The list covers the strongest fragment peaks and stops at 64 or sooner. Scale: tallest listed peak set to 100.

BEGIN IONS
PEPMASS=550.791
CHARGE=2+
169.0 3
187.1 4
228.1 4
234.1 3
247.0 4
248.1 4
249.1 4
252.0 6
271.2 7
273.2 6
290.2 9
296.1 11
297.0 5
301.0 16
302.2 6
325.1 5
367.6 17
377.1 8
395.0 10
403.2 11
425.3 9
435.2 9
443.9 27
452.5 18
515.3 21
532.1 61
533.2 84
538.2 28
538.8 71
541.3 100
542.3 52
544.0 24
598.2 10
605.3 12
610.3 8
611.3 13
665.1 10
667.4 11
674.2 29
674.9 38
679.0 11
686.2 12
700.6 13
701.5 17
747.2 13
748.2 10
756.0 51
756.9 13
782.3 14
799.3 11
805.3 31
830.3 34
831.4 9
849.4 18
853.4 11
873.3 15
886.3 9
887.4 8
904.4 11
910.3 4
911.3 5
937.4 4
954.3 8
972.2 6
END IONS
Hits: unassigned

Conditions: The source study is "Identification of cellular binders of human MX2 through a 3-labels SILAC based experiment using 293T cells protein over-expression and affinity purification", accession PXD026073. The biological source of the sample is Homo sapiens. Sample details: strain: 293T; material: cell lysate; extract: streptavidin affinity purification. Proteolysis was carried out with trypsin. Note that the instrument was LTQ Orbitrap Velos. Low-resolution MS/MS; allow 0.5 m/z on fragment masses.